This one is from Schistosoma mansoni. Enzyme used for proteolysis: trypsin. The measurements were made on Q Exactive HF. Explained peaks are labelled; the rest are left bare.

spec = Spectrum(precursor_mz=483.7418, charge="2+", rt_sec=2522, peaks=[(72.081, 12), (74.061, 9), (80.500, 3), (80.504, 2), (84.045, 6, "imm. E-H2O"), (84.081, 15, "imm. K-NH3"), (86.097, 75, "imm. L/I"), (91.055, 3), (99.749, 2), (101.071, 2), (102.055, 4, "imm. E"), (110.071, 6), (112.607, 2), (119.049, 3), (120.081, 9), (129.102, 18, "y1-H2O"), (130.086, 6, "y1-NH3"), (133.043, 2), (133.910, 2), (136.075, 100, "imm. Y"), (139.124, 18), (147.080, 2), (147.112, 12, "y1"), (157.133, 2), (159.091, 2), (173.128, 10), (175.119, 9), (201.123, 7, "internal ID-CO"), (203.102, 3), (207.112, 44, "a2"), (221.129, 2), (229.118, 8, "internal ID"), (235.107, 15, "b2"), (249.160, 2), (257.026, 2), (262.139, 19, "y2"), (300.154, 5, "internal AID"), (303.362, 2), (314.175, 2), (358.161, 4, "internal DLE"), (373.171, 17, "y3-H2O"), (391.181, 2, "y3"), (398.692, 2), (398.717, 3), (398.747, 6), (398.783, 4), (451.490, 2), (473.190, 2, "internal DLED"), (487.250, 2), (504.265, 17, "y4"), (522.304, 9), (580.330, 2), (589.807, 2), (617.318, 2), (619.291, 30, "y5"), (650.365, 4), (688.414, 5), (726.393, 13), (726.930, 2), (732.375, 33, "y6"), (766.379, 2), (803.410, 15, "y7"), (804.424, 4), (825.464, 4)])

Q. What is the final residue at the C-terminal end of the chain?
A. K, lysine.

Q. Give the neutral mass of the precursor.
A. In daltons, 965.469, from (m/z − 1.00728) × 2.

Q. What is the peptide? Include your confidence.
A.
- YAIDLEDK (high)

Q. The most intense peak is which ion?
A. The ion at m/z 136.075 is imm. Y, corresponding to the immonium ion of tyrosine.

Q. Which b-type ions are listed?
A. b2.

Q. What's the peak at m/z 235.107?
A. Identity of m/z 235.107: b2 - the first 2 residues (YA), charge 1+.

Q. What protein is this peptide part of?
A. Laminin beta chain-related (A0A5K4ERY9), residues 1540 to 1547 (not unique: other genes encoding it, 1).